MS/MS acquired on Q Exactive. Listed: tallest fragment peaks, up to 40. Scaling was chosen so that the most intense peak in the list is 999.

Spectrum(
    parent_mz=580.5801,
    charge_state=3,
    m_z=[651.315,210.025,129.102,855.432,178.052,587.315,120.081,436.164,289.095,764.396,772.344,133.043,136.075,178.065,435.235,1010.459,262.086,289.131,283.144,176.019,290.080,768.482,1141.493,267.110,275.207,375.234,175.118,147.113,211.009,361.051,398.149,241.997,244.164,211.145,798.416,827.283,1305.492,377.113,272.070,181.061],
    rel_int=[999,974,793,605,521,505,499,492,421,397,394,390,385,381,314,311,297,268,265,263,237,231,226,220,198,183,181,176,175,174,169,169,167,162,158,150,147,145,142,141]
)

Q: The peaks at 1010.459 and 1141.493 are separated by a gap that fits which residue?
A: The peaks are 131.034 apart, matching methionine (M) with residue mass 131.040.

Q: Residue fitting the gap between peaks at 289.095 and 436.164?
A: Between the peaks lies a gap of 147.069, matching phenylalanine (F), for which the residue mass is 147.068.

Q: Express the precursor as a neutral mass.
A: The expression (m/z − 1.00728) × 3 evaluates to 1738.718 Da.

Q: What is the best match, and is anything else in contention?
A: C[Carbamidomethyl]QFYMDMLSEC[Carbamidomethyl]KK
Conf.: almost certain, 99%
Also possible: n/a

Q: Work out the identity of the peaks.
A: 120.081: F immonium, 129.102: y1-H2O, 133.043: a1, 136.075: Y immonium, 147.113: y1, 262.086: EC[Carbamidomethyl]-CO internal, 272.070: b2-NH3, 275.207: y2, 289.095: b2, 289.131: C[Carbamidomethyl]K internal, 290.080: EC[Carbamidomethyl] internal, 377.113: SEC[Carbamidomethyl] internal, 435.235: y3, 436.164: b3, 651.315: y5, 764.396: y6, 827.283: b6-H2O, 1010.459: y8, 1141.493: y9, 1305.492: b10

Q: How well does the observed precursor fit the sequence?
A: Error in ppm: -0.1 (calculated m/z 580.5802).